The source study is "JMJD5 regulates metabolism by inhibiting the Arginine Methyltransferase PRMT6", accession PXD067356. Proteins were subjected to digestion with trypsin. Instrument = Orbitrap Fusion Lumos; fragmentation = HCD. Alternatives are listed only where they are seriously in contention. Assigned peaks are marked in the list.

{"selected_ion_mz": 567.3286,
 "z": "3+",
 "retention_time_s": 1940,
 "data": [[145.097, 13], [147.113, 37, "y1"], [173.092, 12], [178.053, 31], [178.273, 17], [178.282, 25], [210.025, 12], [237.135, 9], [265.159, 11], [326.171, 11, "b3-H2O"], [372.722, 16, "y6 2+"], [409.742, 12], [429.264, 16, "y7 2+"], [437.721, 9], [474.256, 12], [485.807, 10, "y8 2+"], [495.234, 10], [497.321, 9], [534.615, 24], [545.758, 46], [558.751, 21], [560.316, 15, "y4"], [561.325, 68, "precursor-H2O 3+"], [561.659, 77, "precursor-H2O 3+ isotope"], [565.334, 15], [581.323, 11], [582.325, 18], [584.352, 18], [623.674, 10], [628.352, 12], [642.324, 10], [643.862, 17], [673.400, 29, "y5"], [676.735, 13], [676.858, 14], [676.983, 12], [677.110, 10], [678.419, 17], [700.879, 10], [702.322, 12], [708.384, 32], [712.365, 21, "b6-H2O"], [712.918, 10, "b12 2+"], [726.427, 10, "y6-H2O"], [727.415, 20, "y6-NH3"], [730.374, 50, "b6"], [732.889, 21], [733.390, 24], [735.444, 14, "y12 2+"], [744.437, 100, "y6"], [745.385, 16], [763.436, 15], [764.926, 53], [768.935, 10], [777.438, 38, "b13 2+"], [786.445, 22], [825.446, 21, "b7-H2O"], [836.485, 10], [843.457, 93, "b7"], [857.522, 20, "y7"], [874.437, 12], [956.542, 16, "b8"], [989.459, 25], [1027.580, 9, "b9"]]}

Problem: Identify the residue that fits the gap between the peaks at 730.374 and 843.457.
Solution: gap=113.083; residue=leucine or isoleucine (L/I); residue mass=113.084

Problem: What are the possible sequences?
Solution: ETIRTELIALRQEK
Confidence: 0.99
Runners-up: none close

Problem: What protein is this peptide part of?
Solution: Actin filament-associated protein 1-like 1 (AFAP1L1, Q8TED9, Homo sapiens), residues 634 to 647.

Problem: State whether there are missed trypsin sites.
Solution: It contains 2, located after R4 and R11.